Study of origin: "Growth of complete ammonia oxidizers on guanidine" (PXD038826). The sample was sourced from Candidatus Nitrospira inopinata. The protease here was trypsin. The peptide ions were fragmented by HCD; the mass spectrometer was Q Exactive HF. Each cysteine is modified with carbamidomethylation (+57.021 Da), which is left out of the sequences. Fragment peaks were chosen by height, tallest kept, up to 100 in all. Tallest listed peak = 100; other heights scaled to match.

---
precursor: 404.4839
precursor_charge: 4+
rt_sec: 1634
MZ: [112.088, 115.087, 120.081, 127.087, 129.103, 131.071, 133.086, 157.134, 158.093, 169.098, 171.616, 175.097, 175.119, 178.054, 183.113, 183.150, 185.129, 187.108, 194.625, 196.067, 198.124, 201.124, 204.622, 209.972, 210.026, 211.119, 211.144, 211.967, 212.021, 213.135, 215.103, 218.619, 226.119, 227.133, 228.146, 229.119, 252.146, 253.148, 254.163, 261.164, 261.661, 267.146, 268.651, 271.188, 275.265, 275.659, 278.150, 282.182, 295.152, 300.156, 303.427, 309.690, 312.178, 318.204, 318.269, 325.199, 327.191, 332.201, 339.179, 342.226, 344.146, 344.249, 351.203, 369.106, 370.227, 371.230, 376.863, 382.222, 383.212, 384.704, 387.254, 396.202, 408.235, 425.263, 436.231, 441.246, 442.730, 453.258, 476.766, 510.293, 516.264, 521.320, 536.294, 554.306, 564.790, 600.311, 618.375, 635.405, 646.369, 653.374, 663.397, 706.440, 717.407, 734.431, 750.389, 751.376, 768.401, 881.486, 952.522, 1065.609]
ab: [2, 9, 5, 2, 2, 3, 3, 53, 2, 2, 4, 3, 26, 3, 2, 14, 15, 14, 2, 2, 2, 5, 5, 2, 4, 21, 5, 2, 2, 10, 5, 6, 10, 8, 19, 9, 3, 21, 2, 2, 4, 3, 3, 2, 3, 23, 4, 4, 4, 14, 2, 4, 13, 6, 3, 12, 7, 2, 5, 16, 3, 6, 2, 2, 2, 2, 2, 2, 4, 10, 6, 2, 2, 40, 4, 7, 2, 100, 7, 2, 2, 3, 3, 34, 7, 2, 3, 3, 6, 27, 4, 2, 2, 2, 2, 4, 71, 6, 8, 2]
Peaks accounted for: y_1 175.12, y_2 312.18, y_3 425.26, y_3^2+ 213.14, y_4 554.31, y_5 653.37, y_5^2+ 327.19, y_6 768.40, y_6^2+ 384.70, y_7 881.49, y_7^2+ 441.25, y_8 952.52, y_8^2+ 476.77, y_9 1065.61, b_2 228.15, b_3 325.20, b_4 453.26, b_4^2+ 227.13, b_5^2+ 275.66, b_6 663.40, b_6^2+ 332.20, b_7 734.43, y_1-17 158.09, y_2-17 295.15, y_3-17 408.24, y_3-17^2+ 204.62, y_4-18 536.29, y_4-18^2+ 268.65, y_6-18 750.39, y_6-17 751.38, b_2-17 211.12, b_4-17 436.23, b_4-17^2+ 218.62, b_5-17^2+ 267.15, b_6-17 646.37, b_7-17 717.41, a_6 635.41, a_7 706.44, internal LA-28 157.13, internal PL-28 183.15, internal LA 185.13, internal DV-28 187.11, internal PQ-28 198.12, internal ID-28 201.12, internal PL 211.14, internal DV 215.10, internal PQ 226.12, internal ID 229.12, internal RP 254.16, internal PLA 282.18, internal AID 300.16, internal DVE 344.15, internal RPQ 382.22, internal PLAID 510.29, immonium R-17 112.09
Proposed peptide: ARPQPLAIDVELHR
Confidence: 0.99
Mods: none | Chemical formula: C71H119N23O20 | Error: +3.9 ppm | Matched intensity: 80% | Bonds covered: 12 of 13 | Source protein: dihydroneopterin aldolase (NITINOP_2001, A0A0S4KUJ3) | Protein's organism: Candidatus Nitrospira | Measured neutral mass: 1613.906 Da